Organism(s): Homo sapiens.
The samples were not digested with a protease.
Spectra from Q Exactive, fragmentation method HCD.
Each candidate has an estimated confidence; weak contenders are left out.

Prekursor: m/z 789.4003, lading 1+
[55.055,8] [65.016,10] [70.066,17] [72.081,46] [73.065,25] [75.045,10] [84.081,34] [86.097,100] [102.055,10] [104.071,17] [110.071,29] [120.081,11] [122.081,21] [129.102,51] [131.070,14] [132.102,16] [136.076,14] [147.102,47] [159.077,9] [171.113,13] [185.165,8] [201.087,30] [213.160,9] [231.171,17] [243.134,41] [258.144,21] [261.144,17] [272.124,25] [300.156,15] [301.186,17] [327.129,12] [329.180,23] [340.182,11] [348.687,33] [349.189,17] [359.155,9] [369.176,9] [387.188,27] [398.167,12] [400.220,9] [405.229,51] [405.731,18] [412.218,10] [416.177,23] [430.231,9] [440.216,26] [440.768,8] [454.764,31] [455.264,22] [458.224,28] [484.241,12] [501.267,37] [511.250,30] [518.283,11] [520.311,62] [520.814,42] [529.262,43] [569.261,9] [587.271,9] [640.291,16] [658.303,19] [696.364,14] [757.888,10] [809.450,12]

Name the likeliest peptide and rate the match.
AEASGLEL, confident

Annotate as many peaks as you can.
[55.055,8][unassigned] [65.016,10][unassigned] [70.066,17][unassigned] [72.081,46][unassigned] [73.065,25][unassigned] [75.045,10][unassigned] [84.081,34][unassigned] [86.097,100][L/I immonium] [102.055,10][E immonium] [104.071,17][unassigned] [110.071,29][unassigned] [120.081,11][unassigned] [122.081,21][unassigned] [129.102,51][unassigned] [131.070,14][unassigned] [132.102,16][y1] [136.076,14][unassigned] [147.102,47][unassigned] [159.077,9][unassigned] [171.113,13][unassigned] [185.165,8][unassigned] [201.087,30][b2] [213.160,9][unassigned] [231.171,17][unassigned] [243.134,41][y2-H2O] [258.144,21][int. SGL] [261.144,17][y2] [272.124,25][b3] [300.156,15][int. GLE] [301.186,17][unassigned] [327.129,12][unassigned] [329.180,23][int. ASGL] [340.182,11][unassigned] [348.687,33][unassigned] [349.189,17][unassigned] [359.155,9][b4] [369.176,9][unassigned] [387.188,27][int. SGLE] [398.167,12][b5-H2O] [400.220,9][unassigned] [405.229,51][unassigned] [405.731,18][unassigned] [412.218,10][unassigned] [416.177,23][b5] [430.231,9][unassigned] [440.216,26][unassigned] [440.768,8][unassigned] [454.764,31][unassigned] [455.264,22][unassigned] [458.224,28][unassigned] [484.241,12][unassigned] [501.267,37][a6] [511.250,30][b6-H2O] [518.283,11][y5] [520.311,62][unassigned] [520.814,42][unassigned] [529.262,43][b6] [569.261,9][unassigned] [587.271,9][unassigned] [640.291,16][b7-H2O] [658.303,19][b7] [696.364,14][unassigned] [757.888,10][unassigned] [809.450,12][unassigned]

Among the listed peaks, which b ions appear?
b2, b3, b4, b5, b6 and b7.

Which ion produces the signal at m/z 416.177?
At m/z 416.177: b5, corresponding to the first 5 residues (AEASG), charge 1+.

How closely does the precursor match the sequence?
+1.8 ppm, based on a calculated m/z of 789.3989.

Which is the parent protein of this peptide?
Coiled-coil domain-containing protein 125 (CCDC125, Q86Z20), residues 266 to 273.